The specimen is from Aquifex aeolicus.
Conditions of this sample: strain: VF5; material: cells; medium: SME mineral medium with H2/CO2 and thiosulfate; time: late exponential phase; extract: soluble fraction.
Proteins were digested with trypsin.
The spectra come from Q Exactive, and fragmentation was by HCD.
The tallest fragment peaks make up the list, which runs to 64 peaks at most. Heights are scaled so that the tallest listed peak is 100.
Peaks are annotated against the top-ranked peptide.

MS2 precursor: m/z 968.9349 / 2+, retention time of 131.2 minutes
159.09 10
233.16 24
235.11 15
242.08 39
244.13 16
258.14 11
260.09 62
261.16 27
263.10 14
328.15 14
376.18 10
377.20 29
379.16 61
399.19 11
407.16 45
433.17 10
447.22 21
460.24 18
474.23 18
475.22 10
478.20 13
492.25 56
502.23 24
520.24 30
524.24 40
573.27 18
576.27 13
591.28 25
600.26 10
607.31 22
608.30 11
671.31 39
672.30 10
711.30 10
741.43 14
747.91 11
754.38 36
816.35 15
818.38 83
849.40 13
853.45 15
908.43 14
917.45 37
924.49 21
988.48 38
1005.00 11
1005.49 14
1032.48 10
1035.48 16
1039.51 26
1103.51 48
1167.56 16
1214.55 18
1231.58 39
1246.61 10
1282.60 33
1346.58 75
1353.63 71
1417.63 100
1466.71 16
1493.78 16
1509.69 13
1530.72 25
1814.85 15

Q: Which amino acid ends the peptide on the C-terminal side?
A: Lysine, symbol K.

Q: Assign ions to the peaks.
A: 377.20 = y3, 524.24 = y4, 671.31 = y5, 818.38 = y6, 917.45 = y7, 988.48 = y8, 1103.51 = y9, 1231.58 = y10, 1346.58 = y11, 1417.63 = y12, 1530.72 = y13, 260.09 = b3, 407.16 = b4, 520.24 = b5, 591.28 = b6, 258.14 = y2-H2O, 460.24 = y4-CH4SO, 607.31 = y5-CH4SO, 754.38 = y6-CH4SO, 853.45 = y7-CH4SO, 924.49 = y8-CH4SO, 1039.51 = y9-CH4SO, 1214.55 = y10-NH3, 1282.60 = y11-CH4SO, 1353.63 = y12-CH4SO, 1466.71 = y13-CH4SO, 242.08 = b3-H2O, 502.23 = b5-H2O, 573.27 = b6-H2O, 816.35 = b8-H2O, 379.16 = a4, 492.25 = a5, 233.16 = int(FL-CO), 235.11 = int(DF-CO), 261.16 = int(FL), 263.10 = int(DF), 376.18 = int(DFL), 447.22 = int(DFLA)

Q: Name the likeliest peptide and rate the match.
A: GSDFLADQDAVFFM[Oxidation]TEK 0.99

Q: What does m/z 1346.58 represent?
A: At m/z 1346.58 the ion is y11, which denotes the last 11 residues (DQDAVFFMTEK), charge 1+.